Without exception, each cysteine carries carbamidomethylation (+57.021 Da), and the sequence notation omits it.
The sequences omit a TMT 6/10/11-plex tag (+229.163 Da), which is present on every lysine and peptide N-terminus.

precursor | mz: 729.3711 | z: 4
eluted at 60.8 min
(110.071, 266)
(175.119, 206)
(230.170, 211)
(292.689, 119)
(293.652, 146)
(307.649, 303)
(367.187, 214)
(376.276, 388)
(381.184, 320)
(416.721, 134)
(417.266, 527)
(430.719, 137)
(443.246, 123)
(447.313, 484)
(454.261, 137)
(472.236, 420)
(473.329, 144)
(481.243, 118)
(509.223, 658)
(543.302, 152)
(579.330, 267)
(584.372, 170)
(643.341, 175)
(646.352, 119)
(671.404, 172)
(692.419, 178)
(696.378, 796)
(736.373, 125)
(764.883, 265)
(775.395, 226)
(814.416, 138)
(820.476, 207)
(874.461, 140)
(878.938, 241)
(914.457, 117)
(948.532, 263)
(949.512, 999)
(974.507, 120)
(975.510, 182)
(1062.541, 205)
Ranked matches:
1. YSVLQQHAEADGVEALDSTSHAK (prob. 90%)
Modifications: only the fixed ones
Monoisotopic mass: 2913.4874 Da
Precursor mass error: -11.0 ppm
Explained intensity: 39%
Bonds covered: 16 of 22
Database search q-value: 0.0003
Protein's organism: Mus musculus
Observed mass: 2913.455 Da
Annotation: y(1) = 376.276; y(2) = 447.313; y(3) = 584.372; y(3)(2+) = 292.689; y(4) = 671.404; y(7) = 974.507; b(3) = 579.330; b(4) = 692.419; b(5) = 820.476; b(6) = 948.532; b(7)(2+) = 543.302; b(9)(2+) = 643.341; b(11)(2+) = 736.373; b(12)(2+) = 764.883; b(13)(2+) = 814.416; b(14)(2+) = 878.938; b(15)(2+) = 914.457; imm. H = 110.071; tag ion = 230.170

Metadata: Species listed for the study: Homo sapiens and Mus musculus. Digested with trypsin. Fragmentation used: HCD.